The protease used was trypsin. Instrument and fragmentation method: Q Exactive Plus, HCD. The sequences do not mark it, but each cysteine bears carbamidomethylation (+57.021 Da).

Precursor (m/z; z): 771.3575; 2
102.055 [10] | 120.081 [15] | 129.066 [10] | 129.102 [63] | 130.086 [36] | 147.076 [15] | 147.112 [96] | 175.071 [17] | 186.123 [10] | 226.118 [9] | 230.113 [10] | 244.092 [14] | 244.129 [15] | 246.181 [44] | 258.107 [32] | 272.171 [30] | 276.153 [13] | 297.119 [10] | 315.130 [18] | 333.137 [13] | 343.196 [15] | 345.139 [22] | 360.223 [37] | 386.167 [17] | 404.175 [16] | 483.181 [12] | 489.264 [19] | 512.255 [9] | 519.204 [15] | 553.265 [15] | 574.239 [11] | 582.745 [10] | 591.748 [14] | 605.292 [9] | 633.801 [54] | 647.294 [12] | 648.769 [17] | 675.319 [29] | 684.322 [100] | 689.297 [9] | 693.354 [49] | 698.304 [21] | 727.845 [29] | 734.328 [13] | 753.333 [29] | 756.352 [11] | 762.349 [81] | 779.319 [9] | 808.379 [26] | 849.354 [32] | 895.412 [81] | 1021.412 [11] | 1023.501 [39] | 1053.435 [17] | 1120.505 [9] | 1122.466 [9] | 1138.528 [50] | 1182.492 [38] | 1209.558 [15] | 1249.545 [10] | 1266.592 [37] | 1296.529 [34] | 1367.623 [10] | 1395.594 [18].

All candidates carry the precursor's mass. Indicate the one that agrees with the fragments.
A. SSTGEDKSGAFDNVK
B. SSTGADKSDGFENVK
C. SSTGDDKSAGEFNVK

B, that is, SSTGADKSDGFENVK.

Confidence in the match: confident
Fragment ions: y(1) = 147.11, y(2) = 246.18, y(3) = 360.22, y(4) = 489.26, y(6) = 693.35, y(7) = 808.38, y(8) = 895.41, y(9) = 1023.50, y(9)++ = 512.26, y(10) = 1138.53, y(11) = 1209.56, y(11)++ = 605.29, y(12) = 1266.59, y(12)++ = 633.80, y(13) = 1367.62, y(13)++ = 684.32, y(14)++ = 727.85, b(2) = 175.07, b(4) = 333.14, b(5) = 404.18, b(6) = 519.20, b(7) = 647.29, b(8) = 734.33, b(9) = 849.35, b(11) = 1053.44, b(12) = 1182.49, b(12)++ = 591.75, b(13) = 1296.53, b(13)++ = 648.77, b(14) = 1395.59, b(14)++ = 698.30, y(1)-H2O = 129.10, y(1)-NH3 = 130.09, y(3)-NH3 = 343.20, y(13)-H2O++ = 675.32, b(3)-H2O = 258.11, b(4)-H2O = 315.13, b(5)-H2O = 386.17, b(12)-H2O++ = 582.75, b(14)-H2O++ = 689.30, a(2) = 147.08, precursor-H2O++ = 762.35, int(GA) = 129.07, int(TGA) = 230.11, int(EN) = 244.09, int(DK) = 244.13, int(TGAD) = 345.14, imm. E = 102.06, imm. F = 120.08